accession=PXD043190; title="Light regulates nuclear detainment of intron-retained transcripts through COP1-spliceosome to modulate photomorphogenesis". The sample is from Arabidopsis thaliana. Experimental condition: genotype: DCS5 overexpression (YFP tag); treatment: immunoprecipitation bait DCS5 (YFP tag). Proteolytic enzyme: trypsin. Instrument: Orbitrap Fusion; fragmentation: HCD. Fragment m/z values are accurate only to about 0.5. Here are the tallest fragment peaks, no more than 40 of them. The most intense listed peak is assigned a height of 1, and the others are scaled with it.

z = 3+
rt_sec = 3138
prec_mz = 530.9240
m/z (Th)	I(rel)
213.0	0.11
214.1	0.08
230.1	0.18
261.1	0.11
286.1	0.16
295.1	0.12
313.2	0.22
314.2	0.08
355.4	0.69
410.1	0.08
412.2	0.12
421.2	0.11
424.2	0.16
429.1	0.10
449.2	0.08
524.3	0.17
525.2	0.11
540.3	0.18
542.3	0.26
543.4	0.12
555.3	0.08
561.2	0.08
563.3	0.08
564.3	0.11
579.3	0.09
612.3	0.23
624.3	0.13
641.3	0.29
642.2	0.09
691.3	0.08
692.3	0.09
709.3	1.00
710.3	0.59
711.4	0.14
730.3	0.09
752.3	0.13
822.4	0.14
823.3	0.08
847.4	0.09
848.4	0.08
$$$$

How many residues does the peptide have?
14 residues.

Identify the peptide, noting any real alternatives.
1. DNPTNVQLPGMYNK, probability 0.99

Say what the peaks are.
213.0 b2-NH3; 230.1 b2; 261.1 y2; 355.4 y6++; 410.1 b4-H2O; 424.2 y3; 542.3 b5; 543.4 b5 M+1; 555.3 y4; 612.3 y5; 641.3 b6; 642.2 b6 M+1; 691.3 y6-H2O; 692.3 y6-NH3; 709.3 y6; 710.3 y6 M+1; 822.4 y7; 823.3 y7 M+1

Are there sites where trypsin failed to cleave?
The peptide contains none.

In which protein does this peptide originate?
Ribulose bisphosphate carboxylase/oxygenase activase, chloroplastic (RCA, P10896), residues 259 to 272; the same sequence is also encoded elsewhere (other genes: 1).

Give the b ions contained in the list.
b2, b5 and b6.